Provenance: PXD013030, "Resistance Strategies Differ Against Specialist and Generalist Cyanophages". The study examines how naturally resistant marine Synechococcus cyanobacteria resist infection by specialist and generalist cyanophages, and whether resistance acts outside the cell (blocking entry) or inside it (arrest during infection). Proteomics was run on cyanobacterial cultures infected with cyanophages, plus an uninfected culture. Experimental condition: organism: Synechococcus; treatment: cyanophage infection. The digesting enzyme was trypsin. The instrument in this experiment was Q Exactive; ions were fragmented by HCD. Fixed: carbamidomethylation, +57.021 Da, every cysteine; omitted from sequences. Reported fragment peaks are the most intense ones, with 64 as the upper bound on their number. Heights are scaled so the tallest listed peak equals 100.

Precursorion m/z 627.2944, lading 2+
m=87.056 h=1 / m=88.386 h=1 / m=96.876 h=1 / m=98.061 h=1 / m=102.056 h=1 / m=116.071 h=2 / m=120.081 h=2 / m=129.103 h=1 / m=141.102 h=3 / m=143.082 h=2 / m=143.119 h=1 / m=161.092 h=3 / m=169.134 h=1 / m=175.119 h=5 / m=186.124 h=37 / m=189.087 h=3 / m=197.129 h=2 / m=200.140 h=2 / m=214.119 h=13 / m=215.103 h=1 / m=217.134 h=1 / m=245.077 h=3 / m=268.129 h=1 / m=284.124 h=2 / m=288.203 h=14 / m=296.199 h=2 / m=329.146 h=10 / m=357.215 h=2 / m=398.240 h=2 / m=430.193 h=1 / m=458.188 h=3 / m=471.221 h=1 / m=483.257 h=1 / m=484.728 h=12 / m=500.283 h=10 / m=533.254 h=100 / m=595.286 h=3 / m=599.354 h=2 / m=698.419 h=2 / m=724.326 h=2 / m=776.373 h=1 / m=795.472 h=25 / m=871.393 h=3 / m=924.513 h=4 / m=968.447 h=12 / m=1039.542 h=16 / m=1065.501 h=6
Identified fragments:
- 533.254: y9^2+
- 968.447: y8
- 484.728: y8^2+
- 1065.501: y9
- 175.119: y1
- 871.393: y7
- 161.092: a2
- 595.286: y5
- 189.087: b2
- 724.326: y6
- 120.081: immonium F
- 471.221: int. PPFE
- 268.129: b3-H2O
- 102.056: immonium E
Top hit: STPPFEGFSER (99%)
Mods: none
Calculated mass: 1252.5724 Da
Matched intensity: 47%
Observed mass: 1252.574 Da